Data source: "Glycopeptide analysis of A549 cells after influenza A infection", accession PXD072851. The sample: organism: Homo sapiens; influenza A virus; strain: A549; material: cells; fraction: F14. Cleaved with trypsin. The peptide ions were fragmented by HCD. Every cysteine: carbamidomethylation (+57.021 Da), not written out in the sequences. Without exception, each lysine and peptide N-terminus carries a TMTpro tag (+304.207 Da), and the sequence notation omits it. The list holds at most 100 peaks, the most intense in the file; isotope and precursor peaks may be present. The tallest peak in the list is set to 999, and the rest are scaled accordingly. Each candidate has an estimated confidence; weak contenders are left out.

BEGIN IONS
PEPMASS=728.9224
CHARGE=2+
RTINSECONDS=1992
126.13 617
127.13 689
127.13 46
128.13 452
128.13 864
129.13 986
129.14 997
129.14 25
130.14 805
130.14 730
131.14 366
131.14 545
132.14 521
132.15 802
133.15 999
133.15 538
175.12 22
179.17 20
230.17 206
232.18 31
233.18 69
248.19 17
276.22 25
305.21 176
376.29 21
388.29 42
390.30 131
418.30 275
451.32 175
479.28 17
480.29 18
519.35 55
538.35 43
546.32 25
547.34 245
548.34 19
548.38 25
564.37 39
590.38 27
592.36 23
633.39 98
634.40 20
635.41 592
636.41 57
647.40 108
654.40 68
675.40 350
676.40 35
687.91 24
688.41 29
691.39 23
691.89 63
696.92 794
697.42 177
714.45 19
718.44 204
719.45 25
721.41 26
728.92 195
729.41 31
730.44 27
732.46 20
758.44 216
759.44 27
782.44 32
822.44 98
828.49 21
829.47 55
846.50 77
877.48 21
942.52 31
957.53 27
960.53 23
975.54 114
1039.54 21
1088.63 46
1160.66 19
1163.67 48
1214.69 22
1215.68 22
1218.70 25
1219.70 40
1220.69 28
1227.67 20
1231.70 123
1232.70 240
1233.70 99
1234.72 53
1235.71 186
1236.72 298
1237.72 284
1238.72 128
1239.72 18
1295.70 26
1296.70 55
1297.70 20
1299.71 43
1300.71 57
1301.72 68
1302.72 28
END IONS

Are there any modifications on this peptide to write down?
Yes, the peptide has oxidation on M4.

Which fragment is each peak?
133.15 -> tag reporter, 129.14 -> tag reporter, 129.13 -> tag reporter, 128.13 -> tag reporter, 130.14 -> tag reporter, 132.15 -> tag reporter, 696.92 -> precursor-CH4SO++, 130.14 -> tag reporter, 127.13 -> tag reporter, 126.13 -> tag reporter, 635.41 -> y3+, 131.14 -> tag reporter, 133.15 -> tag reporter, 132.14 -> tag reporter, 128.13 -> tag reporter, 131.14 -> tag reporter, 675.40 -> b3+, 418.30 -> b1+, 547.34 -> b2+, 758.44 -> b4-CH4SO+, 718.44 -> y4-CH4SO+, 728.92 -> precursor++, 697.42 -> precursor-CH4SO++ isotope, 305.21 -> whole tag, 451.32 -> y1+, 390.30 -> a1+, 975.54 -> y6-CH4SO+, 647.40 -> a3+, 822.44 -> b4+, 846.50 -> y5-CH4SO+, 636.41 -> y3+ isotope, 519.35 -> a2+, 127.13 -> tag reporter, 538.35 -> y2+, 676.40 -> b3+ isotope, 782.44 -> y4+, 942.52 -> b6-CH4SO+, 759.44 -> b4-CH4SO+ isotope, 129.14 -> tag reporter, 719.45 -> y4-CH4SO+ isotope, 1039.54 -> y6+

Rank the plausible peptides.
LEQM(ox)PSK
Probability correct: 99%

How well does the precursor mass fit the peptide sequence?
Error +3.4 ppm vs. calculated m/z 728.9199.

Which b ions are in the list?
b1, b2, b3 and b4.

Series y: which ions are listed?
y1, y2, y3, y4 and y6.

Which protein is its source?
Poly [ADP-ribose] polymerase 1 (PARP1, P09874, Homo sapiens), residues 601 to 607.